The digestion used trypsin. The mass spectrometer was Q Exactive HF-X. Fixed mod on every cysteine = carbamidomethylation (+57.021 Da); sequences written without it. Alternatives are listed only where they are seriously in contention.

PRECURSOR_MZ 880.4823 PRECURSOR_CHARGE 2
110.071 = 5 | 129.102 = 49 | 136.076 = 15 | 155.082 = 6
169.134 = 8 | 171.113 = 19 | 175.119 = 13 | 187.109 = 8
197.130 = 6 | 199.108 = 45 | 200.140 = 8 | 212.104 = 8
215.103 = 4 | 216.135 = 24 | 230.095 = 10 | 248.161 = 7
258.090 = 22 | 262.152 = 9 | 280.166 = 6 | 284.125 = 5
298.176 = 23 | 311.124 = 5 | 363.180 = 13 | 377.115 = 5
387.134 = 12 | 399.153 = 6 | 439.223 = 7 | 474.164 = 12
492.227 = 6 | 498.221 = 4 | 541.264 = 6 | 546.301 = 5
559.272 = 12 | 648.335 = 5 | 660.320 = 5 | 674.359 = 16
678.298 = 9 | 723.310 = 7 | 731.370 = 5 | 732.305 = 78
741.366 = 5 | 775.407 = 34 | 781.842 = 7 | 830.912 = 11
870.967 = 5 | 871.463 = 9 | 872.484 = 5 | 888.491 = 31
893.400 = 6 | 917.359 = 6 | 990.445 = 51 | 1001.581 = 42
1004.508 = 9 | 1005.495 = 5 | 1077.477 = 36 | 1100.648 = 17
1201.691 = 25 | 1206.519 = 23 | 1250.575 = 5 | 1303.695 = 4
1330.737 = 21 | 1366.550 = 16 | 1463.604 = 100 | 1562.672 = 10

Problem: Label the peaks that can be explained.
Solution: 175.119 (y1) | 546.301 (y6) | 674.359 (y8) | 775.407 (y9) | 888.491 (y10) | 1001.581 (y11) | 1100.648 (y12) | 1201.691 (y13) | 1330.737 (y14) | 215.103 (b2) | 559.272 (b5) | 660.320 (b6) | 284.125 (b3-H2O) | 541.264 (b5-H2O) | 187.109 (a2)

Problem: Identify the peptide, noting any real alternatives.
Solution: {"DVSKETVLITGAGSGIGR": "high"}

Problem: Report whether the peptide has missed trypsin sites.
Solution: 1 skipped, after K4.